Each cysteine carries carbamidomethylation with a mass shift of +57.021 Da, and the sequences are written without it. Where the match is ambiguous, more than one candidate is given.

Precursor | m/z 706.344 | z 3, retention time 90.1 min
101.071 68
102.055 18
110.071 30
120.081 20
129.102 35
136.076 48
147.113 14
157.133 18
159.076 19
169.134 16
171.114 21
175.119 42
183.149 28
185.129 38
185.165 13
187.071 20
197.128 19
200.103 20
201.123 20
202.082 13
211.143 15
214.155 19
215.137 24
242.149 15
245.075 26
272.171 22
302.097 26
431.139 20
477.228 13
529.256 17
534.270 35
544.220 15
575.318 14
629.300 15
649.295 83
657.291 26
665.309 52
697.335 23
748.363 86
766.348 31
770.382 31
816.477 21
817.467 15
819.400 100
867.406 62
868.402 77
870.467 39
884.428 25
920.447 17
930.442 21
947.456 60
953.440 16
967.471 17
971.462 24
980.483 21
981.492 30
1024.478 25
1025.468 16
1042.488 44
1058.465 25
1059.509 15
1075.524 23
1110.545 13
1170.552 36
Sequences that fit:
1. YENHLINSAQQAVDMVER - 99%
Modifications: none
Molecular formula: C89H141N27O31S
Explained intensity: 59%
Cleavages seen: 12 of 17
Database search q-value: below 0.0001
Precursor neutral mass: 2116.010 Da
Order not shown by the fragments: Y1-H4, M15-E17
Peaks accounted for:
mz,ion
101.071,Imm-Q
102.055,Imm-E
110.071,Imm-H
136.076,Imm-Y
159.076,internal SA
171.114,internal AV
175.119,y1
200.103,internal AQ
202.082,internal NS
477.228,b8-H2O++
529.256,y9-H2O++
534.270,y4
544.220,b4
629.300,a5
649.295,y5
657.291,b5
665.309,y12-H2O++
748.363,y6
770.382,b6
819.400,y7
867.406,b7-NH3
884.428,b7
930.442,y8-NH3
947.456,y8
953.440,b8-H2O
971.462,b8
1024.478,b9-H2O
1025.468,b9-NH3
1042.488,b9
1075.524,y9
1170.552,b10

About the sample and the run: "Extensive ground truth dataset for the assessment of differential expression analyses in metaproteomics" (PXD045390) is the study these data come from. Proteolysis: trypsin. Acquired on Orbitrap Exploris 480 with HCD.